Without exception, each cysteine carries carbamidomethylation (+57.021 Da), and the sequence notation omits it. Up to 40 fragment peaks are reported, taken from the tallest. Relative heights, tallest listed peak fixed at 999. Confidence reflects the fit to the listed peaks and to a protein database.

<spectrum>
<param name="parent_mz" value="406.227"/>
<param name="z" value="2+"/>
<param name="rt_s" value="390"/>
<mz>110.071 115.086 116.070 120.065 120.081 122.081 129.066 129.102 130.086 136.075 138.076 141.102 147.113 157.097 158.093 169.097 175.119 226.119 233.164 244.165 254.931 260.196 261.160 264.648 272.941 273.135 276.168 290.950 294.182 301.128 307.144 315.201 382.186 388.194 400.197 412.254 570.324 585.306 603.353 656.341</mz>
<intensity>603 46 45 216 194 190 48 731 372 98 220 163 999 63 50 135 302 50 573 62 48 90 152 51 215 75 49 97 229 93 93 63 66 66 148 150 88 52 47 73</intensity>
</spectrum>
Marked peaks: {"y1": 147.113, "y3": 315.201, "y4": 412.254, "b2": 301.128, "b3": 400.197, "y1-H2O": 129.102, "y1-NH3": 130.086, "b3-H2O": 382.186, "a2": 273.135, "VPP internal": 294.182, "immonium H": 110.071, "immonium Y": 136.075}
Peptide: HYVPPAK, probable
Formula: C39H58N10O9
Bond coverage: 4 of 6
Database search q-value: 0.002
Observed mass: 810.439 Da
Residues the ladder does not order: H1-Y2, P5-A6

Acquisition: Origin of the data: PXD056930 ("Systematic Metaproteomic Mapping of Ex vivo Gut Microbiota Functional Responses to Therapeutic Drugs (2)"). Sample conditions: organism: human gut metagenome; material: feces (ex vivo cultured gut microbiota). Protein cleavage by trypsin. Fragment spectra were generated by HCD and measured on Orbitrap Exploris 480.